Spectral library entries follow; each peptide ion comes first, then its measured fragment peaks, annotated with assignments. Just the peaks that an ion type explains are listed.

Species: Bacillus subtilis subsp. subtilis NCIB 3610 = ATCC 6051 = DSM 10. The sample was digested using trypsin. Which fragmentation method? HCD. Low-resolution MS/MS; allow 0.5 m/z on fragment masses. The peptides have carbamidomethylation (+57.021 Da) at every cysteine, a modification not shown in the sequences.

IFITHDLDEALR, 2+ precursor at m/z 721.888
233.1;86 "a2",
261.1;100 "b2",
288.2;8 "y2",
341.1;10 "y3-H2O",
359.1;21 "y3",
374.2;11 "b3",
475.2;8 "b4",
485.0;78 "y8^2",
488.2;32 "y4",
584.2;8 "a5",
603.2;13 "y5",
665.8;40 "y11^2",
716.3;28 "y6",
831.3;46 "y7",
968.3;31 "y8",
1069.5;33 "y9",
1182.6;11 "y10"
ID confidence: 99%

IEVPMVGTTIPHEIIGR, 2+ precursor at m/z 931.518
215.1;32 "a2",
232.2;14 "y2",
243.2;100 "b2",
328.2;44 "y3-NH3",
342.1;20 "b3",
345.1;15 "y3",
439.2;8 "b4",
458.2;15 "y4",
459.2;6 "y4 iso1",
569.1;17 "y10^2",
570.3;28 "b5",
571.4;7 "b5 iso1",
587.3;12 "y5",
588.3;6 "y5 iso1",
597.6;9 "y11^2",
669.3;7 "b6",
724.3;6 "y6",
821.4;99 "y7",
934.5;14 "y8",
1035.5;12 "y9",
1136.5;10 "y10",
1176.7;8 "y11-NH3",
1177.5;5 "y11-NH3 iso1",
1193.7;59 "y11"
ID confidence: 99%